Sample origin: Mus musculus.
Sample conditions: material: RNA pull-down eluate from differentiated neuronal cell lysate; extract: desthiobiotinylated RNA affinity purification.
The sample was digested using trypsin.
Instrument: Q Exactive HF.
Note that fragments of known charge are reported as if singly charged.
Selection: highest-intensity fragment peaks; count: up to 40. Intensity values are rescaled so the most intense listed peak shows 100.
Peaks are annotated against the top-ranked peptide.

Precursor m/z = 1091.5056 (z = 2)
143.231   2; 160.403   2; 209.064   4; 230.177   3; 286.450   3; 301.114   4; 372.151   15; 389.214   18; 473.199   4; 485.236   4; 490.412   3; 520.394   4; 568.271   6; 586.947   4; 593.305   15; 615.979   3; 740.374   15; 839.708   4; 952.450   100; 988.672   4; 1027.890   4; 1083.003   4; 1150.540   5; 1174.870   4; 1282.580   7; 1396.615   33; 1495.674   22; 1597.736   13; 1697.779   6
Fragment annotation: 301.11 = int(GGDA) | 389.21 = y4 | 485.24 = b6 | 568.27 = b7-H2O | 593.31 = y6 | 740.37 = y7 | 952.45 = y9 | 1083.00 = parent-NH3 2+ | 1282.58 = y12 | 1396.62 = y13 | 1495.67 = y14 | 1697.78 = y16
Best hit: IGGDAATTVNN[+0.9840]NTPDFGFGGQK
Estimated confidence: 0.55
Other candidates: IGGDAATTVNNN[+0.9840]TPDFGFGGQK (0.25); IGGDAATTVN[+0.9840]NNTPDFGFGGQK (0.05)
Taxon: Mus musculus; Precursor neutral mass: 2180.997 Da